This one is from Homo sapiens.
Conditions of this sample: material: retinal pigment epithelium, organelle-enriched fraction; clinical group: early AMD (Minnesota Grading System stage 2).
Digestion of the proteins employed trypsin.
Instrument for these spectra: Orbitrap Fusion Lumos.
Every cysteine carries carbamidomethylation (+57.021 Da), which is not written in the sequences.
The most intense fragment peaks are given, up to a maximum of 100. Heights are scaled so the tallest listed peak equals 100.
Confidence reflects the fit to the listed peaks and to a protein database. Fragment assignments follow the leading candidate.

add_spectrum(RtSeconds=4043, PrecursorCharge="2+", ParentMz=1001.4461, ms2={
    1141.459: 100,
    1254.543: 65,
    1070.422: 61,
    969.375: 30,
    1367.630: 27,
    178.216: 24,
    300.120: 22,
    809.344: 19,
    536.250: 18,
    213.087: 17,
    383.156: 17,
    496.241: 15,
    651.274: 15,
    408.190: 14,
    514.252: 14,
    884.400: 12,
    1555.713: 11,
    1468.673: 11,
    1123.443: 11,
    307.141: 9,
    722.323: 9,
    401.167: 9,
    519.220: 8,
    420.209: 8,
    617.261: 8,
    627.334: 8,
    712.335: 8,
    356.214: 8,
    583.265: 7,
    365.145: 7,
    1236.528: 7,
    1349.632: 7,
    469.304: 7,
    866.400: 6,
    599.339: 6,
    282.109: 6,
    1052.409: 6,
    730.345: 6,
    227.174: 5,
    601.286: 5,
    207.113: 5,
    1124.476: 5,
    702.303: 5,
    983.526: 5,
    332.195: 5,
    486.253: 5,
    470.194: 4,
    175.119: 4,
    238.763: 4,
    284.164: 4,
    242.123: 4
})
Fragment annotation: 307.14 is y2 +CK | 408.19 is y3 +T | 536.25 is y4 +Q | 651.27 is y5 +D | 809.34 is y7 +SA | 969.38 is y8 +C | 1070.42 is y9 +T | 1141.46 is y10 +A | 1254.54 is y11 +L | 1367.63 is y12 +L | 1468.67 is y13 +T | 1555.71 is y14 +S | 884.40 is y16²⁺ +PD | 519.22 is y4-NH3 | 1052.41 is y9-H2O | 1123.44 is y10-H2O | 1236.53 is y11-H2O | 617.26 is b6-H2O | 730.35 is b7-H2O | 207.11 is a2 | 213.09 is PD internal | 227.17 is LL internal | 282.11 is SPD-H2O internal | 300.12 is SPD internal | 401.17 is PDST internal | 514.25 is PDSTL internal | 627.33 is PDSTLL internal
Best match: FSPDSTLLATCSADQTCK
Reliability: 0.99
Elemental formula: C82H132N22O32S2; Monoisotopic mass: 2000.8819 Da; Precursor error: -2.1 ppm; Explained intensity: 75%; Organism: Homo sapiens; Residues whose order the peaks leave open: F1-S2, P3-D4, S12-A13, C17-K18